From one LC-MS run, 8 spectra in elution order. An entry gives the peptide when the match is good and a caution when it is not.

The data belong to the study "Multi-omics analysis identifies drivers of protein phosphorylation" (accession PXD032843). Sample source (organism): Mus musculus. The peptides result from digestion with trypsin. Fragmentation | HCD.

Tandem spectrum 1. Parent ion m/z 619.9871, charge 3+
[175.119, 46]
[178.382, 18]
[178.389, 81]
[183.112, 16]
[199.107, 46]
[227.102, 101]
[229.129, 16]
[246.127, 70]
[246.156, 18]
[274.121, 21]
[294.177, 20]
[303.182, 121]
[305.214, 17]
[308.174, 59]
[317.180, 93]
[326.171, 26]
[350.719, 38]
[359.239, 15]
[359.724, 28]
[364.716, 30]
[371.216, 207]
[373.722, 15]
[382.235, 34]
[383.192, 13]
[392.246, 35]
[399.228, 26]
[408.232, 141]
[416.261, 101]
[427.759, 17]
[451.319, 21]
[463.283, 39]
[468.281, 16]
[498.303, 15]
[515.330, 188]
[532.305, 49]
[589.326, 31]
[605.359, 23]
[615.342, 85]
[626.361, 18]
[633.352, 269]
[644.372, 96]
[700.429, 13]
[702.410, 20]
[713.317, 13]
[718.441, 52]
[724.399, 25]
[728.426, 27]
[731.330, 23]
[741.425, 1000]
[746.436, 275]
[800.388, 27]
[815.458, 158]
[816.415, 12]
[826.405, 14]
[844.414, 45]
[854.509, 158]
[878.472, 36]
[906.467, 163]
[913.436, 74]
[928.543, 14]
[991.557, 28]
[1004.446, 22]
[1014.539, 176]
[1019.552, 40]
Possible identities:
  [TMTpro]-SAS[Phospho]TLC[Carbamidomethyl]LPEVGLAR [95%]
Formula: C70[13C]7H134N19[15N]2O27PS
Calculated monoisotopic mass: 1856.9392 Da
Matched intensity: 72%
Species: Mus musculus
Identified fragments: {"y(1)": 175.119, "int(PE-CO)": 199.107, "int(PE)": 227.102, "y(2)-NH3": 229.129, "int(LC[Carbamidomethyl]-CO)": 246.127, "y(2)": 246.156, "int(LC[Carbamidomethyl])": 274.121, "tag ion": 305.214, "int(PEV)": 326.171, "y(3)": 359.239, "y(7)^2": 371.216, "int(PEVG)": 383.192, "b(1)": 392.246, "int(EVGL)": 399.228, "y(4)": 416.261, "y(8)^2": 427.759, "b(2)": 463.283, "y(5)-NH3": 498.303, "y(5)": 515.330, "b(3)-H3PO4": 532.305, "y(6)-H2O": 626.361, "b(4)-H3PO4": 633.352, "y(6)": 644.372, "b(4)-H2O": 713.317, "y(7)-NH3": 724.399, "b(4)": 731.330, "y(7)": 741.425, "b(5)-H3PO4": 746.436, "a(5)": 816.415, "b(5)-H2O": 826.405, "b(5)": 844.414, "y(8)": 854.509, "b(6)-H3PO4": 906.467, "b(6)": 1004.446, "y(9)": 1014.539, "b(7)-H3PO4": 1019.552}

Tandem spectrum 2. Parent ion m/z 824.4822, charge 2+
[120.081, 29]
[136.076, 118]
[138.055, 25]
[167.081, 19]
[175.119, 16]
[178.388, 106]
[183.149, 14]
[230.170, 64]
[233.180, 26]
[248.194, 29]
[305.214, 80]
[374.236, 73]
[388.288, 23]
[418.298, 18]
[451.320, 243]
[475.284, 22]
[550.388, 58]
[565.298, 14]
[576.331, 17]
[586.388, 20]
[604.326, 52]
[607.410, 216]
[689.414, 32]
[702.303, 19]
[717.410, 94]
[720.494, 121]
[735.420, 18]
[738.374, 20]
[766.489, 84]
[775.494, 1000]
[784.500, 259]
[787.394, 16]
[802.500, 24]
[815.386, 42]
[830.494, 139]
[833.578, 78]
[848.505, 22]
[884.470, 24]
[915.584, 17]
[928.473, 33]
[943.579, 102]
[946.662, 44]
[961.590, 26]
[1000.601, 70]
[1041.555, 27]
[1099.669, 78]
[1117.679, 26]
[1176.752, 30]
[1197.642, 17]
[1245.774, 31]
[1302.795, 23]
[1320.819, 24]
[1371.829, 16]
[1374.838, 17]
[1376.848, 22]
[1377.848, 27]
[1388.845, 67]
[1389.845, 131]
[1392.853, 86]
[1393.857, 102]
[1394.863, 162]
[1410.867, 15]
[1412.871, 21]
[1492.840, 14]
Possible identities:
  [TMTpro]-S[Phospho]TELLLGVK[TMTpro] [98%]
Formula: C59[13C]14H129N12[15N]4O23P
Calculated monoisotopic mass: 1646.9505 Da
Matched intensity: 57%
Species: Mus musculus
Identified fragments: {"tag ion": 305.214, "y(1)": 451.320, "b(2)-H3PO4": 475.284, "y(2)": 550.388, "b(3)-H3PO4": 604.326, "y(3)": 607.410, "b(3)": 702.303, "b(4)-H3PO4": 717.410, "y(4)": 720.494, "p-H3PO4^2": 775.494, "a(4)": 787.394, "b(4)": 815.386, "b(5)-H3PO4": 830.494, "y(5)": 833.578, "b(5)": 928.473, "b(6)-H3PO4": 943.579, "y(6)": 946.662, "b(7)-H3PO4": 1000.601, "b(6)": 1041.555, "b(8)-H3PO4": 1099.669, "y(8)": 1176.752, "b(8)": 1197.642}

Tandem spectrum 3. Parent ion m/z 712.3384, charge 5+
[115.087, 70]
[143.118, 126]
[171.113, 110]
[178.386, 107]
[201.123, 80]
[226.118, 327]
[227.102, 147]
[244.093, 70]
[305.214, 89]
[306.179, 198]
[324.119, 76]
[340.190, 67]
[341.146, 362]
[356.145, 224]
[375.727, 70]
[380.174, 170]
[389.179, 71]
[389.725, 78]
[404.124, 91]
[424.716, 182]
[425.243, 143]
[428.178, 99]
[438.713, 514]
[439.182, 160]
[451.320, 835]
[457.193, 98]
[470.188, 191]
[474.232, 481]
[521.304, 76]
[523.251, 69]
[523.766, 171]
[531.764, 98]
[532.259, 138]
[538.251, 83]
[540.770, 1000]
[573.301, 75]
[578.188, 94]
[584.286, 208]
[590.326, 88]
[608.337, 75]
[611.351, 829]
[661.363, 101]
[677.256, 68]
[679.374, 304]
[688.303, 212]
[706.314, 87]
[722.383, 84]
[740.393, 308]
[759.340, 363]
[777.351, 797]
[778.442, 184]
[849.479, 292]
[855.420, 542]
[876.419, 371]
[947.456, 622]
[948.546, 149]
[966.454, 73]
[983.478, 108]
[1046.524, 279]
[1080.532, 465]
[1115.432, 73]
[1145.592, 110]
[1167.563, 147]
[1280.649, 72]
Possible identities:
  [TMTpro]-S[Phospho]FSAVAVVSSC[Carbamidomethyl]ENPEETVLSPQDEC[Carbamidomethyl]K[TMTpro] [95%]
Formula: C135[13C]14H240N33[15N]4O56PS2
Calculated monoisotopic mass: 3556.6600 Da
Matched intensity: 79%
Species: Mus musculus
Identified fragments: {"int(AV-CO)": 143.118, "int(AV)": 171.113, "int(TV)": 201.123, "int(PQ)": 226.118, "int(PE)": 227.102, "int(EN)": 244.093, "tag ion": 305.214, "y(2)^2": 306.179, "int(ENP)": 341.146, "int(PEE)": 356.145, "int(C[Carbamidomethyl]EN)": 404.124, "int(SPQD)": 428.178, "y(1)": 451.320, "int(PEET)": 457.193, "int(ENPE)": 470.188, "b(2)-H3PO4": 521.304, "y(6)-H2O^2": 531.764, "y(6)-NH3^2": 532.259, "y(6)^2": 540.770, "y(7)^2": 584.286, "b(3)-H3PO4": 608.337, "y(2)": 611.351, "b(4)-H3PO4": 679.374, "b(3)-H2O": 688.303, "b(3)": 706.314, "y(3)-H2O": 722.383, "y(3)": 740.393, "b(4)-H2O": 759.340, "b(4)": 777.351, "b(5)-H3PO4": 778.442, "b(6)-H3PO4": 849.479, "y(4)": 855.420, "b(5)": 876.419, "b(6)": 947.456, "b(7)-H3PO4": 948.546, "y(5)-NH3": 966.454, "y(5)": 983.478, "b(7)": 1046.524, "y(6)": 1080.532, "b(8)": 1145.592, "y(7)": 1167.563, "y(8)": 1280.649}

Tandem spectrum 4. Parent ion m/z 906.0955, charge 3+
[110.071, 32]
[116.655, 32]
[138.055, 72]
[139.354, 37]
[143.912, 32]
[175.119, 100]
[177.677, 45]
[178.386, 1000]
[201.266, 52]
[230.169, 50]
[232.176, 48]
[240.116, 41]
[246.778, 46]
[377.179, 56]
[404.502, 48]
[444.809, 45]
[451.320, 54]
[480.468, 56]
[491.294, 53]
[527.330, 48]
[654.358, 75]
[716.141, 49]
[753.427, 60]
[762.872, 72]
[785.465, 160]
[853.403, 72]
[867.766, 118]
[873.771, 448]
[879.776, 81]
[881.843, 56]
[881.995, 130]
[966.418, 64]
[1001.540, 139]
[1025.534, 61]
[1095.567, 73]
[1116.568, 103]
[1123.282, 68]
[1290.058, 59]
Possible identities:
  [TMTpro]-WYVGSQS[Phospho]PSSHDSEPWTILR [70%]
  [TMTpro]-WYVGSQSPS[Phospho]SHDSEPWTILR [5%]
  [TMTpro]-WYVGSQSPSS[Phospho]HDSEPWTILR [5%]
  [TMTpro]-WYVGS[Phospho]QSPSSHDSEPWTILR [5%]
Species: Mus musculus
Identified fragments (top candidate): {"H immonium": 110.071, "y(1)": 175.119, "b(1)": 491.294, "b(2)": 654.358, "b(3)": 753.427, "y(13)^2": 762.872, "y(6)": 785.465, "b(14)^2": 966.418, "y(8)": 1001.540, "b(6)": 1025.534, "y(9)": 1116.568}

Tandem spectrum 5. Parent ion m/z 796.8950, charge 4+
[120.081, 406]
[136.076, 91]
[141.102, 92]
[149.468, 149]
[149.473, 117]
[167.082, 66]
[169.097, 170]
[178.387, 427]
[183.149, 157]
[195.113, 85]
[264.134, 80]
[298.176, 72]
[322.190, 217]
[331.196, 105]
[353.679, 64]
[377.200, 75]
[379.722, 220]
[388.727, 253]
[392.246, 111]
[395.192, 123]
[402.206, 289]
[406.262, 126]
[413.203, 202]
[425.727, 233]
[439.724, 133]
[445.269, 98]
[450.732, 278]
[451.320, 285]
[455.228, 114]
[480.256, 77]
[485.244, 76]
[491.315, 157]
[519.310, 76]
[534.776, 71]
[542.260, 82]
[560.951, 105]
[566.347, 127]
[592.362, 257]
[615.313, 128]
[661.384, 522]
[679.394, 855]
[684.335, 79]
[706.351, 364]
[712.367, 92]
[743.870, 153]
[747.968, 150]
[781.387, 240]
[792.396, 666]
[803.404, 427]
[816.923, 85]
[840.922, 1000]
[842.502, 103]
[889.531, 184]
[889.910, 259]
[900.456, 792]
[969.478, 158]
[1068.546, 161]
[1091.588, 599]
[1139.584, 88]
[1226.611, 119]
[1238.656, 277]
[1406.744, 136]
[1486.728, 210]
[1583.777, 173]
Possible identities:
  [TMTpro]-SVTSPISDFPAPPPYSAVS[Phospho]PPPEAFSR [99%]
Formula: C137[13C]7H216N31[15N]2O46P
Calculated monoisotopic mass: 3183.5490 Da
Matched intensity: 73%
Species: Mus musculus
Identified fragments: {"F immonium": 120.081, "Y immonium": 136.076, "int(PA-CO)": 141.102, "int(PA)": 169.097, "int(PP)": 195.113, "int(SPI)": 298.176, "y(6)^2": 353.679, "b(1)": 392.246, "int(PPEA)": 395.192, "y(7)^2": 402.206, "int(PISD)": 413.203, "y(8)^2": 450.732, "int(PPPY)": 455.228, "y(4)": 480.256, "y(9)-H3PO4^2": 485.244, "b(2)": 491.315, "y(10)-H3PO4^2": 534.776, "int(PPPYS)": 542.260, "b(3)": 592.362, "int(PPYSAV)": 615.313, "b(4)-H2O": 661.384, "b(4)": 679.394, "y(6)": 706.351, "y(14)-H3PO4^2": 743.870, "p-H2O^4": 792.396, "y(7)": 803.404, "y(16)-H3PO4^2": 840.922, "b(6)": 889.531, "y(16)^2": 889.910, "y(8)": 900.456, "y(9)-H3PO4": 969.478, "y(10)-H3PO4": 1068.546, "b(8)": 1091.588, "y(11)-H3PO4": 1139.584, "y(12)-H3PO4": 1226.611, "b(9)": 1238.656, "b(11)": 1406.744, "y(14)-H3PO4": 1486.728, "y(15)-H3PO4": 1583.777}

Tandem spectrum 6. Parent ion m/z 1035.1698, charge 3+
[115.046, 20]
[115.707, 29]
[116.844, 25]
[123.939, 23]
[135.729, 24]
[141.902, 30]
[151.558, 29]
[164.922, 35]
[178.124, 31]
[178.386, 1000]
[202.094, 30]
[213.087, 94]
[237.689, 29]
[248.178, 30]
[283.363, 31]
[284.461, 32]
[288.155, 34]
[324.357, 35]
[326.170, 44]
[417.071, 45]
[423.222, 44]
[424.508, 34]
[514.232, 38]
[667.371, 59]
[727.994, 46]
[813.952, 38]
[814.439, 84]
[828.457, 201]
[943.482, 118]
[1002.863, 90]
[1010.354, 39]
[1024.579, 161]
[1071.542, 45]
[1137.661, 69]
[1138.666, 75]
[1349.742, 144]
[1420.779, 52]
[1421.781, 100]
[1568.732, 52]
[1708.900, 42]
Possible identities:
  [TMTpro]-SQFFEQGSSDS[Phospho]VAPDLPVPTLSAPSR [30%]
  [TMTpro]-SQFFEQGSS[Phospho]DSVAPDLPVPTLSAPSR [30%]
  [TMTpro]-SQFFEQGS[Phospho]SDSVAPDLPVPTLSAPSR [30%]
Species: Mus musculus
Identified fragments (top candidate): {"int(PDL)": 326.170, "int(PDLP)": 423.222, "b(3)": 667.371, "b(4)": 814.439, "y(8)": 828.457, "b(5)": 943.482, "y(10)": 1024.579, "b(6)": 1071.542, "y(11)": 1137.661, "y(11) isotope": 1138.666, "y(13)": 1349.742, "y(14)": 1420.779}

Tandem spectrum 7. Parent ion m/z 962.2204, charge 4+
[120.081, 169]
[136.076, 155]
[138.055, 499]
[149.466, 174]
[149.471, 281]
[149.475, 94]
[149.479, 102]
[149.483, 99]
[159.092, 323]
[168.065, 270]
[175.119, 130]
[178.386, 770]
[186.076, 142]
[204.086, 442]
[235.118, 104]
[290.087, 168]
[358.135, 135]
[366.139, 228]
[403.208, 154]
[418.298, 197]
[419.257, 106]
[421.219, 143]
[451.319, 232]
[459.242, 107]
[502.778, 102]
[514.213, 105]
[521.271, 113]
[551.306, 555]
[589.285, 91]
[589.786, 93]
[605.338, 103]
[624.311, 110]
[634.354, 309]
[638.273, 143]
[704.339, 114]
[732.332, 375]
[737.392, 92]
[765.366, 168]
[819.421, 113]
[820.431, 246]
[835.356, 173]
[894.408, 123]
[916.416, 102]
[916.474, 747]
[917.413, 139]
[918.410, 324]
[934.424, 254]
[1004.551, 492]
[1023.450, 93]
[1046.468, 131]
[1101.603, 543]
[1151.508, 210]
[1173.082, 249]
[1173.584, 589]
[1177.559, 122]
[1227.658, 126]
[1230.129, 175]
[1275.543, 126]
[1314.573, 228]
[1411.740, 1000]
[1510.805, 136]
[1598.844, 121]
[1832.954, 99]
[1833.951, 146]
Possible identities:
  [TMTpro]-S[Phospho]M[Oxidation]LWQGDGLLPDTAEPHSVPSPTLPSTEDVIR [90%]
Formula: C159[13C]7H263N40[15N]2O58PS
Calculated monoisotopic mass: 3844.8555 Da
Matched intensity: 39%
Species: Mus musculus
Identified fragments: {"W immonium": 159.092, "y(1)": 175.119, "int(QGDG)": 358.135, "int(PHSV)": 421.219, "int(PDTAE)": 514.213, "b(2)-H3PO4": 521.271, "b(3)-H3PO4": 634.354, "a(3)": 704.339, "b(3)": 732.332, "y(7)": 819.421, "b(4)-H3PO4": 820.431, "y(8)": 916.474, "b(4)": 918.410, "b(5)": 1046.468, "y(22)^2": 1173.082, "y(22)^2 isotope": 1173.584, "b(8)-H3PO4": 1177.559, "y(11)": 1227.658, "b(8)": 1275.543, "y(13)": 1411.740, "y(14)": 1510.805}

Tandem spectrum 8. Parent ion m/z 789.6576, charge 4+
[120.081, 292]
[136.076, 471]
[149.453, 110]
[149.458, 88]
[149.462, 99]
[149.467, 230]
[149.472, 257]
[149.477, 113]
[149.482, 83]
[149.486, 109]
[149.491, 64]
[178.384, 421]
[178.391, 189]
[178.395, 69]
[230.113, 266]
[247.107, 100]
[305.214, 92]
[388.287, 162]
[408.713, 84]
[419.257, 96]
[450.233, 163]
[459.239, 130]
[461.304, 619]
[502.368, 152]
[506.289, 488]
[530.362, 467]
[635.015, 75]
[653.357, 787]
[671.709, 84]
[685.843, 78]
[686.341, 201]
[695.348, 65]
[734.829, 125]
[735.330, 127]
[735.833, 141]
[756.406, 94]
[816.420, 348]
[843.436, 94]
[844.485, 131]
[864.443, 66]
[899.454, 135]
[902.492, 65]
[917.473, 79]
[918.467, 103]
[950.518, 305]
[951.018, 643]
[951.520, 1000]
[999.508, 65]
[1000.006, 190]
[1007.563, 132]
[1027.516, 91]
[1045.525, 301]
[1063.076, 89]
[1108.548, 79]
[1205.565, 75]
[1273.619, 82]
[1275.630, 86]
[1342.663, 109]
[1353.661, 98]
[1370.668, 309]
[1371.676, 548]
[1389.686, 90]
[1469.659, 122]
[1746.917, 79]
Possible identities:
  [TMTpro]-NSFYTQLPK[TMTpro]PPS[Phospho]TYSLSSFFR [50%]
  [TMTpro]-NSFYTQLPK[TMTpro]PPST[Phospho]YSLSSFFR [30%]
  [TMTpro]-NSFYTQLPK[TMTpro]PPSTYS[Phospho]LSSFFR [10%]
Species: Mus musculus
Identified fragments (top candidate): {"F immonium": 120.081, "Y immonium": 136.076, "tag ion": 305.214, "b(1)": 419.257, "b(2)": 506.289, "b(3)": 653.357, "y(12)-H3PO4^2": 685.843, "y(12)^2": 734.829, "y(12)^2 isotope": 735.330, "y(12)^2 2nd isotope": 735.833, "y(6)": 756.406, "b(4)": 816.420, "y(7)": 843.436, "b(9)^2": 844.485, "b(5)-H2O": 899.454, "b(5)": 917.473, "y(14)-H3PO4^2": 950.518, "y(14)-H3PO4^2 isotope": 951.018, "y(14)-H3PO4^2 2nd isotope": 951.520, "y(14)^2": 999.508, "b(6)-H2O": 1027.516, "b(6)": 1045.525, "y(11)-H3PO4": 1273.619, "y(12)-H3PO4": 1370.668}